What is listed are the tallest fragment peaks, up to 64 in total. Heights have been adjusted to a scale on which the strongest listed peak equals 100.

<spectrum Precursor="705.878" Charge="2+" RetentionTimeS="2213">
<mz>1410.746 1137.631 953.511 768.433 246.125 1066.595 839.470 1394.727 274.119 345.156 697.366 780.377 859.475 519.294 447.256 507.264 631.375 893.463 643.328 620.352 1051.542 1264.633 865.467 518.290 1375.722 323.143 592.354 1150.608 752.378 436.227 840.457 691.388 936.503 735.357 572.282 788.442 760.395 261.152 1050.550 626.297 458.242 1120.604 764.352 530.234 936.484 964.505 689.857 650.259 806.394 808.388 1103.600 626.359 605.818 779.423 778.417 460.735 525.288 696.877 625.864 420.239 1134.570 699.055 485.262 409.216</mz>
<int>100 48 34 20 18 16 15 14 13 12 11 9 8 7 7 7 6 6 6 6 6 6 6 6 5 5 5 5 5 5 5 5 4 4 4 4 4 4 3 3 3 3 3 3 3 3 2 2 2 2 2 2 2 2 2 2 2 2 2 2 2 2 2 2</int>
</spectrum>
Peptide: C[Carbamidomethyl]IALNAHLASVNK
Posterior probability: 99%
Calculated monoisotopic mass: 1409.7449 Da | Residues the ladder does not order: none
Ions assigned:
- a2, 246.125
- y2, 261.152
- b2, 274.119
- internal NAH, 323.143
- b3, 345.156
- internal HLAS, 409.216
- y8++, 420.239
- internal LNAH, 436.227
- y4, 447.256
- b4, 458.242
- y5, 518.290
- y10-NH3++, 525.288
- b5, 572.282
- y12++, 625.864
- b6-NH3, 626.297
- y6, 631.375
- b6, 643.328
- precursor-H2O++, 696.877
- precursor-NH3++, 697.366
- y7, 768.433
- b7, 780.377
- y8, 839.470
- a8, 865.467
- b8, 893.463
- y9-NH3, 936.484
- a9, 936.503
- y9, 953.511
- b9, 964.505
- b10, 1051.542
- y10, 1066.595
- y11-NH3, 1120.604
- y11, 1137.631
- b11, 1150.608
- b12, 1264.633
- precursor, 1410.746

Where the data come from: Proteins were proteolysed with trypsin. Spectra were acquired on timsTOF Pro.